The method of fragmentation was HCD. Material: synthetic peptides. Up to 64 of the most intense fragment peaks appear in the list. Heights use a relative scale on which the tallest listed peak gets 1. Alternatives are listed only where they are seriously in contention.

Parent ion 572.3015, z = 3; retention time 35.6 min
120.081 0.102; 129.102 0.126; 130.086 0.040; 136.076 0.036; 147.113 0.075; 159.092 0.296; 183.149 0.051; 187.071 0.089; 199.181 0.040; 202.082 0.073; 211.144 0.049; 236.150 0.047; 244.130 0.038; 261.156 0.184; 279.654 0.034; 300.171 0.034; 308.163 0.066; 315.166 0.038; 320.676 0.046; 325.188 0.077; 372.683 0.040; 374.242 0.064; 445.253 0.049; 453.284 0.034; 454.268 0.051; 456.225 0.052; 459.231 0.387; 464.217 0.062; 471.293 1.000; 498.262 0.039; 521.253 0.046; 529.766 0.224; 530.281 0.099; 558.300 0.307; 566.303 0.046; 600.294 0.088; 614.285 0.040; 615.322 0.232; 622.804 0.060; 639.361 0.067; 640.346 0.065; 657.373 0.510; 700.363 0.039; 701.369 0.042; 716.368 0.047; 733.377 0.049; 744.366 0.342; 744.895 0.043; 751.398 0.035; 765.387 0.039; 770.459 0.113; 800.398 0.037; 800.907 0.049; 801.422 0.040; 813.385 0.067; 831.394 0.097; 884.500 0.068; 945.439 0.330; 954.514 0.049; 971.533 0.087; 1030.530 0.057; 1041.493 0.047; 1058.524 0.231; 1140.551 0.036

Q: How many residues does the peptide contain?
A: It has 15 residues.

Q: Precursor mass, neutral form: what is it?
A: 1713.883 Da, from (m/z − 1.00728) × 3.

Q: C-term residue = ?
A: Lysine (K)

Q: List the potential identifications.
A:
* RTSNVGESNLWPLNK (confident, 99%)

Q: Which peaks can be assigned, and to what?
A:
- 147.113: y1
- 261.156: y2
- 374.242: y3
- 471.293: y4
- 236.150: y4++
- 657.373: y5
- 770.459: y6
- 884.500: y7
- 971.533: y8
- 459.231: b4
- 558.300: b5
- 279.654: b5++
- 615.322: b6
- 308.163: b6++
- 744.366: b7
- 372.683: b7++
- 831.394: b8
- 945.439: b9
- 1058.524: b10
- 529.766: b10++
- 622.804: b11++
- 129.102: y1-H2O
- 130.086: y1-NH3
- 244.130: y2-NH3
- 453.284: y4-H2O
- 454.268: y4-NH3
- 640.346: y5-NH3
- 320.676: y5-NH3++
- 954.514: y8-NH3
- 813.385: b8-H2O
- 464.217: b9-H2O++
- 1041.493: b10-NH3
- 521.253: b10-NH3++
- 716.368: a7
- 1030.530: a10
- 566.303: parent-H2O+++
- 183.149: internal PL-CO
- 187.071: internal GE
- 202.082: internal SN
- 211.144: internal PL
- 300.171: internal LW
- 315.166: internal SNL
- 325.188: internal PLN
- 159.092: W immonium

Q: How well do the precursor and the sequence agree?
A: The m/z should be 572.3006 in theory, so the error is +1.7 ppm.

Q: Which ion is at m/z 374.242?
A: Ion y3 is the peak at m/z 374.242: the last 3 residues (LNK), charge 1+.

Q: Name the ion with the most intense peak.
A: m/z 471.293 corresponds to y4, i.e. the last 4 residues (PLNK), charge 1+.